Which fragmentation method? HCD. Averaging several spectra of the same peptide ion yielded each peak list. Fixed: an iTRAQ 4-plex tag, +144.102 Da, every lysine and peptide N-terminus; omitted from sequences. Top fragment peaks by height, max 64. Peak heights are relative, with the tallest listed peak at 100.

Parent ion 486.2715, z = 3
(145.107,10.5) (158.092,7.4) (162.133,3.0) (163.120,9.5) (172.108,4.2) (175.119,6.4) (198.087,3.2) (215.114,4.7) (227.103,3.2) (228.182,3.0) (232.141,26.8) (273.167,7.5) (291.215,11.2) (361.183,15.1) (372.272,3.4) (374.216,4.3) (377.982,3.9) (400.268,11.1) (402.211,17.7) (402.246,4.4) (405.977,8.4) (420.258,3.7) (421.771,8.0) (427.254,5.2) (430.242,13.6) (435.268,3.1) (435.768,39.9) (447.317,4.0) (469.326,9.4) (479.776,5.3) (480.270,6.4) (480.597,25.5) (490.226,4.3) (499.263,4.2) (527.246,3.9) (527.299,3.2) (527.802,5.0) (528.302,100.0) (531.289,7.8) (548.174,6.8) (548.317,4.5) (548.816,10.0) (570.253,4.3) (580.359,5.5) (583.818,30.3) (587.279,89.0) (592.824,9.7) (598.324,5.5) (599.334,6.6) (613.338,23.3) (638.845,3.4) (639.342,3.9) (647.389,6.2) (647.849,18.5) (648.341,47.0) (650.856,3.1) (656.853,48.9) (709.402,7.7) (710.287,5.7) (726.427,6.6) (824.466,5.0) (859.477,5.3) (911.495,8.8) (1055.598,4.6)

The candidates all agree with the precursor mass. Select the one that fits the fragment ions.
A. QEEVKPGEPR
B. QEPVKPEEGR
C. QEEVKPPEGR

Option B, QEPVKPEEGR. Matched b and y ions per candidate: 6 for A, 17 for B and 10 for C.

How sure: 0.99
Assigned peaks:
y8++ 528.302
y5 587.279
b5++ 435.768
y9-H2O++ 583.818
y2 232.141
parent-NH3+++ 480.597
b8++ 613.338
b2 402.211
y3 361.183
y6++ 430.242
cleaved tag 145.107
b7++ 548.816
y9++ 592.824
int. PVK 469.326
b1 273.167
y1-NH3 158.092
y1 175.119
parent-H2O+++ 480.270
y6 859.477
y7++ 479.776
b5-NH3++ 427.254
int. PVKPEE 824.466
y2-NH3 215.114
y8 1055.598
y4 490.226
a2 374.216
y5-NH3 570.253
b3 499.263
int. VK 372.272
int. EP 227.103